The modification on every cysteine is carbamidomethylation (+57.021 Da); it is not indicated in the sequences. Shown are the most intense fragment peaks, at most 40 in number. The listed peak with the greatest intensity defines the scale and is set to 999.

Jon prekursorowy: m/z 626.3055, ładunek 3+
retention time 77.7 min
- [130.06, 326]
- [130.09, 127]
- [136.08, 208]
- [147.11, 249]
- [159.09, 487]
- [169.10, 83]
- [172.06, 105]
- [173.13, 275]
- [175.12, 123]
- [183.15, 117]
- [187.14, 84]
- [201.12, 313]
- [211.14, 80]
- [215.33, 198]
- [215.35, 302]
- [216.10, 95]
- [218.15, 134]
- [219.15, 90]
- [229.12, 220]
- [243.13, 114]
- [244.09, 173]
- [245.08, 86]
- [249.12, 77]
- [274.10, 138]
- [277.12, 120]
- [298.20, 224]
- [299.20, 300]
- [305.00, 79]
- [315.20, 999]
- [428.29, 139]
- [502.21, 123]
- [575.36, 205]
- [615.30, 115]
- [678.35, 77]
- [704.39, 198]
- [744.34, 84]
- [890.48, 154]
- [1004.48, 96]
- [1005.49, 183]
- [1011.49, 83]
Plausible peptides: no reliable match
Precursor neutral mass: 1875.895 Da

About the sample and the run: Digestion: trypsin. Acquired on Q Exactive HF-X with HCD.